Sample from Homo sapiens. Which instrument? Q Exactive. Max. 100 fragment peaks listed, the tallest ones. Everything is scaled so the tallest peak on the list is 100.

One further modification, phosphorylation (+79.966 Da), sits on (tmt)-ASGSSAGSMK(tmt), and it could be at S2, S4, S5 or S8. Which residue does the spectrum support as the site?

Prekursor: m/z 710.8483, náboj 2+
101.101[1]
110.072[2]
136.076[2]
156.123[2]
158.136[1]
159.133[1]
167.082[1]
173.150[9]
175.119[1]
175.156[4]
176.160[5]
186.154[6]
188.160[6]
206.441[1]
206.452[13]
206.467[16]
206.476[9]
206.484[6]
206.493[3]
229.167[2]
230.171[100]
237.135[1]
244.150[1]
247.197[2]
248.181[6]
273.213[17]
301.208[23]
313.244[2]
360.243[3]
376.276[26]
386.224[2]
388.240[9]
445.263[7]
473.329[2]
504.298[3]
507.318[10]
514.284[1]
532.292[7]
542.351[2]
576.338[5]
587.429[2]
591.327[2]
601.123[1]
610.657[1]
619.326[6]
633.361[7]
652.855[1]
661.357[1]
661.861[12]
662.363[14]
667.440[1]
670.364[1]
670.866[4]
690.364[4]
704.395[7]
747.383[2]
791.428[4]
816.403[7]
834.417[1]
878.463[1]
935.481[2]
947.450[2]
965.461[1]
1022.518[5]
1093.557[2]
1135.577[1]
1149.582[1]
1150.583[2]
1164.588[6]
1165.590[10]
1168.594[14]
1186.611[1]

(tmt)-ASGSSAGS(ph)MK(tmt), modified at S8. Supporting ion data: b5 at 619.326, b6 at 690.364 and b7 at 747.383. Fit: S8, not S5. The assignment to S8 agrees with b4 at 532.292, b5 at 619.326 and b6 at 690.364, while the assignment to S4 does not. The signal assigned to b2 at 388.240, b3 at 445.263 and b4 at 532.292 is compatible with S8 and not with S2.

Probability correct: 99%
Peak identities: y1 +K(tmt) at 376.276; y2 +M at 507.318; b1 +(tmt)-A at 301.208; b2 +S at 388.240; b3 +G at 445.263; b4 +S at 532.292; b5 +S at 619.326; b6 +A at 690.364; b7 +G at 747.383; y3-H3PO4 at 576.338; y4-H3PO4 at 633.361; y5-H3PO4 at 704.395; y6-H3PO4 at 791.428; y7-H3PO4 at 878.463; y8-H3PO4 at 935.481; y9-H3PO4 at 1022.518; b4-H2O at 514.284; b8-H3PO4 at 816.403; b9-H3PO4 at 947.450; a1 at 273.213; a2 at 360.243; a4 at 504.298; a5 at 591.327; a6 at 662.363; precursor-H3PO4++ at 661.861; tag ion at 230.171